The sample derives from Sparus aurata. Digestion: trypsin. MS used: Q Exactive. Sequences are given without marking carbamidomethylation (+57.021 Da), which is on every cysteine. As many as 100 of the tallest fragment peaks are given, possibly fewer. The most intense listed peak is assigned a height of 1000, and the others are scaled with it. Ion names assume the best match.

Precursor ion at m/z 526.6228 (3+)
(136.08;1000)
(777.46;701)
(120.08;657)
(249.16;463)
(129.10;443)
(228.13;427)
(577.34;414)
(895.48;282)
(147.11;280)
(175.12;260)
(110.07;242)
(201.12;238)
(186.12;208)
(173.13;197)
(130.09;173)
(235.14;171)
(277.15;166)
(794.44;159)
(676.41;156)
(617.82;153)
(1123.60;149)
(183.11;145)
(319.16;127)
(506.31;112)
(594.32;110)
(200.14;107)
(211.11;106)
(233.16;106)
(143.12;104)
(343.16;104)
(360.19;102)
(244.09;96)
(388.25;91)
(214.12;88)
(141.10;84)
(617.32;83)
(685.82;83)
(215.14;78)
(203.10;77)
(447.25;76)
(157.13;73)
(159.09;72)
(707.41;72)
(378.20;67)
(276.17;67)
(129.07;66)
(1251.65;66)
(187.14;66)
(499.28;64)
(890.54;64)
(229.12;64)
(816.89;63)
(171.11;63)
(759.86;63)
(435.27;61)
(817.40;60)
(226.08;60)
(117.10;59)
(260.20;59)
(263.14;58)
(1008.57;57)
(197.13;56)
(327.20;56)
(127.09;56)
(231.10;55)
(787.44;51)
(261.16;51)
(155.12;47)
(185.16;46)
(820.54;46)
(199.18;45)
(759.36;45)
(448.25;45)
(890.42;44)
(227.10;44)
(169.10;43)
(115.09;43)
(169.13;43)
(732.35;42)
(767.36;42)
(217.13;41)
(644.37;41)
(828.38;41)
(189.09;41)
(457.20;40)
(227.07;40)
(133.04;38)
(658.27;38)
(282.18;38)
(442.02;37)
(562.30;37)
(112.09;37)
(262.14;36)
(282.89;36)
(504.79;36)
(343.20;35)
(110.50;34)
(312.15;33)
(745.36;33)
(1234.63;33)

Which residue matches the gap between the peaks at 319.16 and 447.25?
Between the peaks lies a gap of 128.09, matching lysine (K), for which the residue mass is 128.09.

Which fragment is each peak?
147.11 y1; 262.14 y2; 319.16 y3; 447.25 y4; 594.32 y5; 707.41 y6; 794.44 y7; 895.48 y8; 448.25 y8(2+); 1008.57 y9; 504.79 y9(2+); 1123.60 y10; 562.30 y10(2+); 1251.65 y11; 228.13 b2; 327.20 b3; 129.10 y1-H2O; 130.09 y1-NH3; 1234.63 y11-NH3; 617.32 y11-H2O(2+); 617.82 y11-NH3(2+); 211.11 b2-NH3; 200.14 a2; 343.16 int. VQD; 457.20 int. NVQD; 120.08 imm F

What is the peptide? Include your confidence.
INVQDITSLFKGDK
Chance of being right: 99%

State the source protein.
Caspase-6 (CASP6, A0A671WSW7), residues 158 to 171.

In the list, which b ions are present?
b2 and b3.